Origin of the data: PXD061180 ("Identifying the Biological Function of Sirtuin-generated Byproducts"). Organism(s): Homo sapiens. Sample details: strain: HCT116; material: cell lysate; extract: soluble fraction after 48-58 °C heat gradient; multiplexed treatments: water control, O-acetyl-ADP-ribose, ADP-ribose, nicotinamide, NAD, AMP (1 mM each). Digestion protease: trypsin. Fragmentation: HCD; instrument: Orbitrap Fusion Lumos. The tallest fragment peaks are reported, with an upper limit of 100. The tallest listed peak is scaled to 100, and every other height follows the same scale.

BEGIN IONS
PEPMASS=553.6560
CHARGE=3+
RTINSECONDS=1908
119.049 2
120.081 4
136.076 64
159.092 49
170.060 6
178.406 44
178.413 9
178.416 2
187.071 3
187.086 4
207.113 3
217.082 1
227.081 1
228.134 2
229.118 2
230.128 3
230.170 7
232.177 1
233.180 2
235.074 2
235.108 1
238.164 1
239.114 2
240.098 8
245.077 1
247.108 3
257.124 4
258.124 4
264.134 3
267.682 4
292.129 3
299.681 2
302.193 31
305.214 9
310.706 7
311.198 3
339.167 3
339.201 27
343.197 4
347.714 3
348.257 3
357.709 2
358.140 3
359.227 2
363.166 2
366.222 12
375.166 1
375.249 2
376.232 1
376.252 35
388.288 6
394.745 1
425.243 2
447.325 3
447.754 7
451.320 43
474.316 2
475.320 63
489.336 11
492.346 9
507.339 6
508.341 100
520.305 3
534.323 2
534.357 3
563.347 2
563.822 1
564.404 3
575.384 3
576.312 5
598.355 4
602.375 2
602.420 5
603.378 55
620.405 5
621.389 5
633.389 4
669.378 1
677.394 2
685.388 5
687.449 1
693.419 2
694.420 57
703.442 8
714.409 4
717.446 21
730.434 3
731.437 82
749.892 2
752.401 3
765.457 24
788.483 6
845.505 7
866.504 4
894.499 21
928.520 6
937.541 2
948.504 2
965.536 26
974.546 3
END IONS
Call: (tmtpro)-AVQQYAWGK(tmtpro)
Estimated confidence: almost certain
Next best: n/a
Elemental formula: C65[13C]14H121N15[15N]4O19
Calculated monoisotopic mass: 1657.9437 Da
Precursor error: +1.5 ppm
Bond coverage: 8 of 8
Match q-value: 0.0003
From protein: Mannose-6-phosphate isomerase (MPI, P34949)
Species: Homo sapiens
Observed mass: 1657.946 Da
Explained peaks:
136.076,Y immonium
159.092,W immonium
207.113,YA-CO internal
228.134,VQ internal
230.128,AW-CO internal
235.108,YA internal
257.124,QQ internal
258.124,AW internal
264.134,QY-CO internal
292.129,QY internal
305.214,intact tag
339.201,y(3)-NH3++
347.714,y(3)++
348.257,a(1)
363.166,QYA internal
376.252,b(1)
447.325,a(2)
451.320,y(1)
475.320,b(2)
508.341,y(2)
575.384,a(3)
603.378,b(3)
677.394,y(3)-NH3
694.420,y(3)
703.442,a(4)
714.409,b(4)-NH3
731.437,b(4)
765.457,y(4)
866.504,a(5)
894.499,b(5)
928.520,y(5)
937.541,a(6)
948.504,b(6)-NH3
965.536,b(6)